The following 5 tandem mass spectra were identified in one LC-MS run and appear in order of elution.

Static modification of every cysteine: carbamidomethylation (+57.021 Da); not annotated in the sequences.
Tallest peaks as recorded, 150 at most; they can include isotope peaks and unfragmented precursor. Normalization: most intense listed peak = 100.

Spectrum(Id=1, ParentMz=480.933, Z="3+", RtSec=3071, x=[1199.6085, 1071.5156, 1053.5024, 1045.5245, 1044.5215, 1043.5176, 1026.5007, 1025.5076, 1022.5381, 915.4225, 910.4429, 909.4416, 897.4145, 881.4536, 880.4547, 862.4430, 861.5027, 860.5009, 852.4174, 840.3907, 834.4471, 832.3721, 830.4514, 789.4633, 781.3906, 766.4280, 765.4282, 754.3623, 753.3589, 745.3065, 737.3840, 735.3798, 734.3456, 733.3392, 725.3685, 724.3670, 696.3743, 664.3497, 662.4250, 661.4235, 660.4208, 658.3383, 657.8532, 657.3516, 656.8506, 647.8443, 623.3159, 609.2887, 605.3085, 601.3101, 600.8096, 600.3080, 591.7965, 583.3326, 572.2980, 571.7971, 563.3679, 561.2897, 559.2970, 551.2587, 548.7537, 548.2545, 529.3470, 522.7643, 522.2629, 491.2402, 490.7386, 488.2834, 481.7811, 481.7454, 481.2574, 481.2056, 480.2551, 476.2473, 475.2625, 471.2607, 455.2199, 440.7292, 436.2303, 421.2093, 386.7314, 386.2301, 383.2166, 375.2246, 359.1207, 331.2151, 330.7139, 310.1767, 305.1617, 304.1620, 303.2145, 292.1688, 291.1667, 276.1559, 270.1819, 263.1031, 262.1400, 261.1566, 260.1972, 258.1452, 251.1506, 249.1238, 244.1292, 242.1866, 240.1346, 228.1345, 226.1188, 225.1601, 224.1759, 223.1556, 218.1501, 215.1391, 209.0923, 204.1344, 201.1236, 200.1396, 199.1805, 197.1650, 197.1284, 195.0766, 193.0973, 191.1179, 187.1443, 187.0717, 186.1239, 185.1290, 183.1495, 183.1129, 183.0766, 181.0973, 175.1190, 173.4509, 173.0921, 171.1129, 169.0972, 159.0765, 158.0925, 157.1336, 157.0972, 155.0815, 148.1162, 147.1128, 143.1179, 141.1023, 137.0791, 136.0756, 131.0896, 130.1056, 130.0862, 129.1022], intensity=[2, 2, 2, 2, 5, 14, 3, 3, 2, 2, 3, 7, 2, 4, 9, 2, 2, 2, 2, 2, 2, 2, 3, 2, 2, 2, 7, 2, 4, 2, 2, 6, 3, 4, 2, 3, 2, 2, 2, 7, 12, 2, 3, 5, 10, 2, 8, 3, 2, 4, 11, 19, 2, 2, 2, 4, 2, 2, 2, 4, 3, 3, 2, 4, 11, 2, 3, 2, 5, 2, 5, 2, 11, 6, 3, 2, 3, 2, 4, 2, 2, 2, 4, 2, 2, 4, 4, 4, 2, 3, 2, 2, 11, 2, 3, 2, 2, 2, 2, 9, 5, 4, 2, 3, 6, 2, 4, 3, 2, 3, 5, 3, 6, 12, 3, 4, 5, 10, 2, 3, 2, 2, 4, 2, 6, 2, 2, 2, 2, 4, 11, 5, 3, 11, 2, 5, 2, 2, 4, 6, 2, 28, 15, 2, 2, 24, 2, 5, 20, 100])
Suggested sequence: KLGIYDKFGQSGK, probability 99%
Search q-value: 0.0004
Protein match: Transketolase, pyridine binding domain protein (HMPREF3221_02370, A0A133NBC7)
Peak labels:
- y_1+, 147.1128
- y_2+, 204.1344
- y_3+, 291.1667
- y_5+, 476.2473
- y_6+, 623.3159
- y_10++, 571.7971
- y_11+, 1199.6085
- y_11++, 600.3080
- y_12++, 656.8506
- b_2+, 242.1866
- b_12++, 647.8443
- y_1-H2O+, 129.1022
- y_1-NH3+, 130.0862
- y_2-H2O+, 186.1239
- y_6-H2O+, 605.3085
- y_11-NH3++, 591.7965
- b_2-H2O+, 224.1759
- b_2-NH3+, 225.1601
- b_3-H2O++, 141.1023
- prec-NH3+++, 475.2625
- imm. Y, 136.0756
- y_1-H2O+ iso1, 130.1056
- y_1-NH3+ iso1, 131.0896
- imm. Y iso1, 137.0791
- y_1+ iso1, 148.1162
- y_3+ iso1, 292.1688
- y_10++ iso1, 572.2980
- y_11++ iso1, 600.8096
- y_11++ iso2, 601.3101
- y_12++ iso1, 657.3516
- y_12++ iso2, 657.8532
Probably mixed in: VAEPFIKR/2 at m/z 480.29, with b_2+ 171.1129, y_1+ 175.1190, y_2+ 303.2145, y_4+ 563.3679, y_5+ 660.4208, y_6+ 789.4633, y_7+ 860.5009

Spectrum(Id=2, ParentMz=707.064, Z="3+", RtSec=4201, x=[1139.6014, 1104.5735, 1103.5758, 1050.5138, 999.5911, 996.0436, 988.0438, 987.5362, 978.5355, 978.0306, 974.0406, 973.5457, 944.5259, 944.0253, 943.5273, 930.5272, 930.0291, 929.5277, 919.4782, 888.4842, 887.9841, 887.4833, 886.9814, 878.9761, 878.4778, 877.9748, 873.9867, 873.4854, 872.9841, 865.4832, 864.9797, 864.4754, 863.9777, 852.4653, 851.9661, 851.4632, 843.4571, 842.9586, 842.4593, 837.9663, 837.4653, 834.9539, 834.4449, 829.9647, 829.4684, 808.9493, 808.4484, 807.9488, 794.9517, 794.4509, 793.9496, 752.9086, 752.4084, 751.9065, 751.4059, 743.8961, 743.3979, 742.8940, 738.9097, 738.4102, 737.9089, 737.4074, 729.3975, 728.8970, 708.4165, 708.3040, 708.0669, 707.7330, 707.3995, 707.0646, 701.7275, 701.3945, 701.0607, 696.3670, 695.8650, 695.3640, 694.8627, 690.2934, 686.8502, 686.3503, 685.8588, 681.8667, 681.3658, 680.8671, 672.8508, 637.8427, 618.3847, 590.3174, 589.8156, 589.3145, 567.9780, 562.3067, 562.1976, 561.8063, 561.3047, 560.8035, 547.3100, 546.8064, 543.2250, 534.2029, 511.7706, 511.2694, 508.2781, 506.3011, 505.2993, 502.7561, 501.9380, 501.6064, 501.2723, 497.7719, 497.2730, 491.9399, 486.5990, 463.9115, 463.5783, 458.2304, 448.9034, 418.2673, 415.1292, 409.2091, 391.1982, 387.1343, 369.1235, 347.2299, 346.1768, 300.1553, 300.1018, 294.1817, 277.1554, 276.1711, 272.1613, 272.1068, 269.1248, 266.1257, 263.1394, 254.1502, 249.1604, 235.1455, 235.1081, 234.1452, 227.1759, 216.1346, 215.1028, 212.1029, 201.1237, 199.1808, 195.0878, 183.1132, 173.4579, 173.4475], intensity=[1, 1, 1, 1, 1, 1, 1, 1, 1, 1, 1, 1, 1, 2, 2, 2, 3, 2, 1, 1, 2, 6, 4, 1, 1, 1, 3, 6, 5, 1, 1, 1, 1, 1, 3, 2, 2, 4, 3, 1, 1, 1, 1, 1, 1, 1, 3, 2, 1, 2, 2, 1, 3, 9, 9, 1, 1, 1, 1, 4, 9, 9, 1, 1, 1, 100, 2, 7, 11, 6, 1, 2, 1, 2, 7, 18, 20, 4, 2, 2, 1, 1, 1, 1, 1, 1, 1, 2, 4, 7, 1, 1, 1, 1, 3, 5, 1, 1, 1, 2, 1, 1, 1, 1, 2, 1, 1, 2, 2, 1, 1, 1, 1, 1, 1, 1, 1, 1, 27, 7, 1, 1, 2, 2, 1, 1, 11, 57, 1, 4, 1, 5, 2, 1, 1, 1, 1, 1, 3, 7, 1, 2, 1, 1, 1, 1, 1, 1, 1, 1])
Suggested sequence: RTHRPTGGSAVGPNIISALSK, probability 99%
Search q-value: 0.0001
Protein match: Urocanate reductase (HMPREF0397_1462, D5RE27)
Peak labels:
- y_2+, 234.1452
- y_3+, 347.2299
- y_4+, 418.2673
- y_5+, 505.2993
- y_6+, 618.3847
- y_10+, 999.5911
- b_10++, 511.2694
- b_11++, 560.8035
- b_12++, 589.3145
- b_13++, 637.8427
- b_14++, 694.8627
- b_15++, 751.4059
- b_16++, 807.9488
- b_17++, 851.4632
- b_18++, 886.9814
- b_19++, 943.5273
- y_2-H2O+, 216.1346
- y_4-NH3++, 201.1237
- b_10-NH3++, 502.7561
- b_11-NH3+, 1103.5758
- b_14-H2O++, 685.8588
- b_14-NH3++, 686.3503
- b_15-NH3++, 742.8940
- b_17-H2O++, 842.4593
- b_18-H2O++, 877.9748
- b_20-H2O++, 978.0306
- b_20-NH3++, 978.5355
- prec-H2O+++, 701.0607
- prec+++, 707.0646
- internal VGP, 254.1502
- internal GPN, 269.1248
- internal ISA, 272.1613
- y_5+ iso1, 506.3011
- b_10++ iso1, 511.7706
- b_11++ iso1, 561.3047
- b_11++ iso2, 561.8063
- b_11++ iso3, 562.3067
- b_12++ iso1, 589.8156
- b_12++ iso2, 590.3174
- b_14-NH3++ iso1, 686.8502
- b_14++ iso1, 695.3640
- b_14++ iso2, 695.8650
- b_14++ iso3, 696.3670
- prec-H2O+++ iso1, 701.3945
- prec-H2O+++ iso2, 701.7275
- prec+++ iso1, 707.3995
- prec+++ iso2, 707.7330
- prec+++ iso3, 708.0669
- b_15-NH3++ iso1, 743.3979
- b_15-NH3++ iso2, 743.8961
- b_15++ iso1, 751.9065
- b_15++ iso2, 752.4084
- b_15++ iso3, 752.9086
- b_16++ iso1, 808.4484
- b_16++ iso2, 808.9493
- b_17-H2O++ iso1, 842.9586
- b_17-H2O++ iso2, 843.4571
- b_17++ iso1, 851.9661
- b_17++ iso2, 852.4653
- b_18-H2O++ iso1, 878.4778
- b_18-H2O++ iso2, 878.9761
- b_18++ iso1, 887.4833
- b_18++ iso2, 887.9841
- b_18++ iso3, 888.4842
- b_19++ iso1, 944.0253
- b_19++ iso2, 944.5259
- b_11-NH3+ iso1, 1104.5735

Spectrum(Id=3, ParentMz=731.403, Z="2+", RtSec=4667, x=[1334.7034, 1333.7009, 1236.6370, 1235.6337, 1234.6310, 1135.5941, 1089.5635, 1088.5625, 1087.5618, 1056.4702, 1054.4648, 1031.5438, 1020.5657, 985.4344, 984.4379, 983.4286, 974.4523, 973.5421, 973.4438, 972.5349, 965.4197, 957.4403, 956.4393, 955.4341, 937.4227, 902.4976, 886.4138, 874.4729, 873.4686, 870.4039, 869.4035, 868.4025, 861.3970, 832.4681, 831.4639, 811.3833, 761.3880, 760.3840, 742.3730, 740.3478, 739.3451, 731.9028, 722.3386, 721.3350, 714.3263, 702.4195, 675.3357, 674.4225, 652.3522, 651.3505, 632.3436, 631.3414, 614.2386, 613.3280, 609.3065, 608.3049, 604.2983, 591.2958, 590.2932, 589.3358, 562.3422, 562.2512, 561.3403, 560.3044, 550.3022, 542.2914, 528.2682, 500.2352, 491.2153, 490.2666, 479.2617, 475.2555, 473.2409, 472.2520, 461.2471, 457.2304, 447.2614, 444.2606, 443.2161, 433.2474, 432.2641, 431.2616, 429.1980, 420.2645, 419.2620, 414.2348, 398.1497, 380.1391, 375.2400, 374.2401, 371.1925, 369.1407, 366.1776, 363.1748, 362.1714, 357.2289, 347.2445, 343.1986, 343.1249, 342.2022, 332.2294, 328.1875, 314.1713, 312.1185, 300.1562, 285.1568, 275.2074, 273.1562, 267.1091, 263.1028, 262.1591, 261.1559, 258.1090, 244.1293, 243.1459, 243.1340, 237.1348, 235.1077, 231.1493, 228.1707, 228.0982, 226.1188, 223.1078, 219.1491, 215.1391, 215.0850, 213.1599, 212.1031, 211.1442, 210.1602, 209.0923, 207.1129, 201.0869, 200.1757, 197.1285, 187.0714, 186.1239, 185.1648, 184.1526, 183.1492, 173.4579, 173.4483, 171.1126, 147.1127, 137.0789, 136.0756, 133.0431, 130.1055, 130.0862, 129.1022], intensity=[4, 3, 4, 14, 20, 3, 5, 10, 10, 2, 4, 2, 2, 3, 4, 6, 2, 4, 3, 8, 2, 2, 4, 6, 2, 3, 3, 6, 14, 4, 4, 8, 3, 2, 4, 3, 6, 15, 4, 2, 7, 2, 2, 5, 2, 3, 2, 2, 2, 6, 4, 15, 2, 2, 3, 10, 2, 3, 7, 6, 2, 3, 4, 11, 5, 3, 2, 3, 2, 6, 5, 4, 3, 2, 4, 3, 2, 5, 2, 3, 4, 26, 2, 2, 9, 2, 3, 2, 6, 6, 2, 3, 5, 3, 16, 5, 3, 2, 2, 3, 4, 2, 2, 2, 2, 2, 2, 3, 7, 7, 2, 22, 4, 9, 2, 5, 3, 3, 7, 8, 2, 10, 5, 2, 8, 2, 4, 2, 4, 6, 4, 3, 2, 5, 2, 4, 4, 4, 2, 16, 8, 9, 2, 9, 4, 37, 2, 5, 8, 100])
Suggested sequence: KVFDVIEAEGLNK, probability 99%
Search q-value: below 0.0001
Protein match: Formate--tetrahydrofolate ligase (fhs, Q8RHF4)
Peak labels:
- y_1+, 147.1127
- y_2+, 261.1559
- y_3+, 374.2401
- y_4+, 431.2616
- y_5+, 560.3044
- y_6+, 631.3414
- y_7+, 760.3840
- y_8+, 873.4686
- y_9+, 972.5349
- y_10+, 1087.5618
- y_11+, 1234.6310
- y_12+, 1333.7009
- b_2+, 228.1707
- b_3+, 375.2400
- b_4+, 490.2666
- b_5+, 589.3358
- b_6+, 702.4195
- b_7+, 831.4639
- b_8+, 902.4976
- b_9+, 1031.5438
- y_1-H2O+, 129.1022
- y_1-NH3+, 130.0862
- y_2-H2O+, 243.1459
- y_2-NH3+, 244.1293
- y_4-NH3+, 414.2348
- y_5-H2O+, 542.2914
- y_6-H2O+, 613.3280
- y_7-H2O+, 742.3730
- b_2-H2O+, 210.1602
- b_2-NH3+, 211.1442
- b_3-H2O+, 357.2289
- b_4-H2O+, 472.2520
- b_4-NH3+, 473.2409
- b_6-NH3++, 343.1986
- a_2+, 200.1757
- a_3+, 347.2445
- a_5+, 561.3403
- a_6+, 674.4225
- internal AEG, 258.1090
- internal GLN, 285.1568
- internal EGL, 300.1562
- internal IEA, 314.1713
- internal DVI, 328.1875
- internal VIE, 342.2022
- internal VFD, 362.1714
- internal AEGL, 371.1925
- internal IEAE, 443.2161
- internal DVIE, 457.2304
- internal FDVI, 475.2555
- y_1-H2O+ iso1, 130.1055
- y_2+ iso1, 262.1591
- internal VFD iso1, 363.1748
- y_4+ iso1, 432.2641
- a_5+ iso1, 562.3422
- y_6+ iso1, 632.3436
- y_7+ iso1, 761.3880
- b_7+ iso1, 832.4681
- y_8+ iso1, 874.4729
- y_9+ iso1, 973.5421
- y_10+ iso1, 1088.5625
- y_10+ iso2, 1089.5635
- y_11+ iso1, 1235.6337
- y_11+ iso2, 1236.6370
- y_12+ iso1, 1334.7034

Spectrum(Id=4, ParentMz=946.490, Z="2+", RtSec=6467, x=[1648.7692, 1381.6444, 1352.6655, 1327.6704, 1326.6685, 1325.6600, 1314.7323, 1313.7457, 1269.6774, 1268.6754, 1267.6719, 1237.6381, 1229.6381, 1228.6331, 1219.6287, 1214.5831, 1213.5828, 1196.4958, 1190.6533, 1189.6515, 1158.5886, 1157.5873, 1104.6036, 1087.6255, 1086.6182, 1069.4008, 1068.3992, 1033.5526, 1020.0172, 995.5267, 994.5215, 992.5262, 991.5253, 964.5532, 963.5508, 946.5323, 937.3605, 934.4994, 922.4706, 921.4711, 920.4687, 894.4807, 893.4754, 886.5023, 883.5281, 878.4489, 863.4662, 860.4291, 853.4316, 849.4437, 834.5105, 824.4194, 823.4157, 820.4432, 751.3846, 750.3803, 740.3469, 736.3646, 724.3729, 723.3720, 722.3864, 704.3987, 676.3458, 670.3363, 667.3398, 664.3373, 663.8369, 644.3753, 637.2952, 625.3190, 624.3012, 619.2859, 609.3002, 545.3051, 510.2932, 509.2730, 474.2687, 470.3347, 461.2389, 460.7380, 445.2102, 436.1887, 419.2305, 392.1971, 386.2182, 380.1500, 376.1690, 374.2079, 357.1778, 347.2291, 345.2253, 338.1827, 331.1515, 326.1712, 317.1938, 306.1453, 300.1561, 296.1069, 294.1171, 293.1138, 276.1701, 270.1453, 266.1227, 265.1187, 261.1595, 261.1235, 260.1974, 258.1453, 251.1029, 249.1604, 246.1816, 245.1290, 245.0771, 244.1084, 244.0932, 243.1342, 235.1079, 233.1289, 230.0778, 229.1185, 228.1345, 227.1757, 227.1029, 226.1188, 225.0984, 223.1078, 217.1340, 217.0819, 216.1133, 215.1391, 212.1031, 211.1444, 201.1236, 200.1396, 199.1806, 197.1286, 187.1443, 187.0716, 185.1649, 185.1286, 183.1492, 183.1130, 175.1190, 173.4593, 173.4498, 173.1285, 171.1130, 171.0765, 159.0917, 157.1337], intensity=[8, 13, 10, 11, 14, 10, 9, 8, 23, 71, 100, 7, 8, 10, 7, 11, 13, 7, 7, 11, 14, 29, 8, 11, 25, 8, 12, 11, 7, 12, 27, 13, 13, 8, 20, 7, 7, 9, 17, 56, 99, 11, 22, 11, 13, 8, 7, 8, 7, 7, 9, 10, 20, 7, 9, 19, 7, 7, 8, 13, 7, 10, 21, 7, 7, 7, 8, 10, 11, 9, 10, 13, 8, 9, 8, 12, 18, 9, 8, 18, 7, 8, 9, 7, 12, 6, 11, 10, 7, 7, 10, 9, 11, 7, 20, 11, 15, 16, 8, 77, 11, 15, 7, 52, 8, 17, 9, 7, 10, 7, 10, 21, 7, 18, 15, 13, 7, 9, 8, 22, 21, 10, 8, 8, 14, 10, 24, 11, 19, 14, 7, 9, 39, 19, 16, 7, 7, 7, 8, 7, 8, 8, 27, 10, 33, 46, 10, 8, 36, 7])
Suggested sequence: SYEAQNITVLEGLEAVR, probability 90%
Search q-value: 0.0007
Protein match: DNA gyrase subunit B (gyrB, D5RE78)
Peak labels:
- y_1+, 175.1190
- y_3+, 345.2253
- y_4+, 474.2687
- y_6+, 644.3753
- y_8+, 886.5023
- y_10+, 1086.6182
- y_12+, 1313.7457
- b_2+, 251.1029
- b_3+, 380.1500
- a_2+, 223.1078
- y_10+ iso1, 1087.6255

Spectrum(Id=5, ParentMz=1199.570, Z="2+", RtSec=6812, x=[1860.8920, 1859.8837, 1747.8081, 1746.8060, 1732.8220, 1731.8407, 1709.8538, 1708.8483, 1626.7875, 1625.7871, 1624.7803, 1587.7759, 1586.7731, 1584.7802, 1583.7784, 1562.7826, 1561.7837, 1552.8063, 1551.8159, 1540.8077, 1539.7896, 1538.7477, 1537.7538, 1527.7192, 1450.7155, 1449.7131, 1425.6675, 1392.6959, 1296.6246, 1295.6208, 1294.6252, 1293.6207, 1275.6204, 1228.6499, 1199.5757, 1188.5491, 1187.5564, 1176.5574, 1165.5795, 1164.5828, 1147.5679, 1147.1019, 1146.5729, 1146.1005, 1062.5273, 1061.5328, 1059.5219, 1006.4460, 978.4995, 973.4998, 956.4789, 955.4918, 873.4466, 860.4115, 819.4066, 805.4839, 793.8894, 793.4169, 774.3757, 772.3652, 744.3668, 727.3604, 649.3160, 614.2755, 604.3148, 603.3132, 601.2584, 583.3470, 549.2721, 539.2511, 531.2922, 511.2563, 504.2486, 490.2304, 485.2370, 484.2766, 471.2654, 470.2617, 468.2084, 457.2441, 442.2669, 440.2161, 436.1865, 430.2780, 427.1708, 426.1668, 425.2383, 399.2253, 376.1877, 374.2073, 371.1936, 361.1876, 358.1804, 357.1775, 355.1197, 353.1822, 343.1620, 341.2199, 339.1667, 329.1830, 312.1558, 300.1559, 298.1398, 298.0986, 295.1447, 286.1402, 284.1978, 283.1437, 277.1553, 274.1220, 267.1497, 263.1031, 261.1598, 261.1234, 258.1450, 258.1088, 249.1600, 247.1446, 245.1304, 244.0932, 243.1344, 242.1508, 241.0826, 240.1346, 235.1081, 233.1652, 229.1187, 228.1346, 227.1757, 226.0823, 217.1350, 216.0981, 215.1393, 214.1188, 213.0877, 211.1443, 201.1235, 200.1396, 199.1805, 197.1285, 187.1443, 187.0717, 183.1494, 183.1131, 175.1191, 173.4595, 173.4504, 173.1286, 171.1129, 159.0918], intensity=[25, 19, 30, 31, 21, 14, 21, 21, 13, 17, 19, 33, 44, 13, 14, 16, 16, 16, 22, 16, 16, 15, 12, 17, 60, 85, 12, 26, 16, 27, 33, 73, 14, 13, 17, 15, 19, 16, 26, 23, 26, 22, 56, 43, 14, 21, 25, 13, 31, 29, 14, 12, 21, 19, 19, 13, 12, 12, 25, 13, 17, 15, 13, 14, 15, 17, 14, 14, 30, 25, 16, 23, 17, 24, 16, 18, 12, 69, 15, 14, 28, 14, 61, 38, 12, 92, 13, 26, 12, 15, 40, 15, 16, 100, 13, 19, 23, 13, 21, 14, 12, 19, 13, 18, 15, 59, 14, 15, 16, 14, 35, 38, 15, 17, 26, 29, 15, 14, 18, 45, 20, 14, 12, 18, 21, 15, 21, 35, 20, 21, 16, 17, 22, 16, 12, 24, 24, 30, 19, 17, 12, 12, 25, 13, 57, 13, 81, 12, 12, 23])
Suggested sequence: FDYIICHGVFSWVNEEVQR, probability 99%
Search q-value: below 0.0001
Protein match: Methyltransferase domain protein (HMPREF0397_0624, D5RBN9)
Peak labels:
- y_1+, 175.1191
- y_4+, 531.2922
- y_6+, 774.3757
- y_7+, 873.4466
- y_8+, 1059.5219
- y_10+, 1293.6207
- y_11+, 1392.6959
- y_12+, 1449.7131
- y_13+, 1586.7731
- y_13++, 793.8894
- y_14+, 1746.8060
- y_15+, 1859.8837
- b_2+, 263.1031
- b_3+, 426.1668
- b_4+, 539.2511
- b_8+, 1006.4460
- b_13+, 1624.7803
- y_10-H2O+, 1275.6204
- a_2+, 235.1081
- a_4+, 511.2563
- prec++, 1199.5757
- internal EVQ-H2O, 339.1667
- internal VNE, 343.1620
- internal CHG, 355.1197
- internal EVQ, 357.1775
- imm. W, 159.0918
- internal EVQ iso1, 358.1804
- b_3+ iso1, 427.1708
- y_10+ iso1, 1294.6252
- y_12+ iso1, 1450.7155
- y_13+ iso1, 1587.7759
- b_13+ iso1, 1625.7871
- b_13+ iso2, 1626.7875
- y_14+ iso1, 1747.8081
- y_15+ iso1, 1860.8920
Probably mixed in: LDSVGYHSLEMWGGATFDAALR/2 at m/z 1198.57, with b_2+ 229.1187, y_4+ 430.2780, b_7+ 772.3652, y_7+ 793.4169, y_10+ 978.4995, y_11+ 1164.5828, y_12+ 1295.6208, y_14+ 1537.7538

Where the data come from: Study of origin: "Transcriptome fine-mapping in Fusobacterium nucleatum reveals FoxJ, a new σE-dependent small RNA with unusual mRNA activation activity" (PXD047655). Material from Fusobacterium nucleatum subsp. nucleatum ATCC 23726 was analysed. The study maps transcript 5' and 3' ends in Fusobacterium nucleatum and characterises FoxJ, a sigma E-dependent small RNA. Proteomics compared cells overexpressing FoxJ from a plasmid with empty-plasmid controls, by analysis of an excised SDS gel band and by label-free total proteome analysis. Digestion: trypsin. The measurements used Orbitrap Fusion as the mass spectrometer and HCD for fragmentation.